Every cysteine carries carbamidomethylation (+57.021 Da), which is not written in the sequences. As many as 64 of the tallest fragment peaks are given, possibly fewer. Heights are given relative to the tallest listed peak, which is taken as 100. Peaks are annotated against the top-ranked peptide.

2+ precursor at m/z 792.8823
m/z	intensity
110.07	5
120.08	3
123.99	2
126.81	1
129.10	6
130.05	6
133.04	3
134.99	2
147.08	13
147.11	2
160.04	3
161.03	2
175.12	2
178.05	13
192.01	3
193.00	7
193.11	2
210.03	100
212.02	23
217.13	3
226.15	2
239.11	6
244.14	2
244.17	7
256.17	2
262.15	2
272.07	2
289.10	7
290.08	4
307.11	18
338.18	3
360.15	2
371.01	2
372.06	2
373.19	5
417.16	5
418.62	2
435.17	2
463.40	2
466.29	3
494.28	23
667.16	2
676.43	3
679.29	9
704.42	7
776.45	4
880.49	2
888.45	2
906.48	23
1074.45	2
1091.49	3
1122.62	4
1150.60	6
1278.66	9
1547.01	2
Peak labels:
* 147.08 = y1
* 307.11 = y2
* 435.17 = y3
* 679.29 = y5
* 1091.49 = y9
* 244.14 = b2
* 494.28 = b4
* 704.42 = b6
* 906.48 = b8
* 1150.60 = b10
* 1278.66 = b11
* 130.05 = y1-NH3
* 289.10 = y2-H2O
* 290.08 = y2-NH3
* 417.16 = y3-H2O
* 1074.45 = y9-NH3
* 466.29 = a4
* 676.43 = a6
* 373.19 = PFQ internal
* 110.07 = immonium H
* 120.08 = immonium F
* 133.04 = immonium C(cam)
ID: SRLHPISDPFQCQ [99%]
Mods: only the fixed ones
Precursor error: -0.9 ppm
Matched intensity: 42%
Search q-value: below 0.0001
Protein match: Uncharacterized protein (LtaPh_0501201, A0A640K9T8)
Precursor neutral mass: 1583.750 Da
Residues the ladder does not order: S1-R2, L3-H4, P5-I6, S7-D8, P9-F10

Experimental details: The study covers Leishmania tarentolae and Trypanosoma cruzi cruzi. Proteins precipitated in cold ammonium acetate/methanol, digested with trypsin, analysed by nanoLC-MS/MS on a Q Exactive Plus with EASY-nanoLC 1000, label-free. The protein sample was treated with trypsin for digestion. Fragmentation = HCD.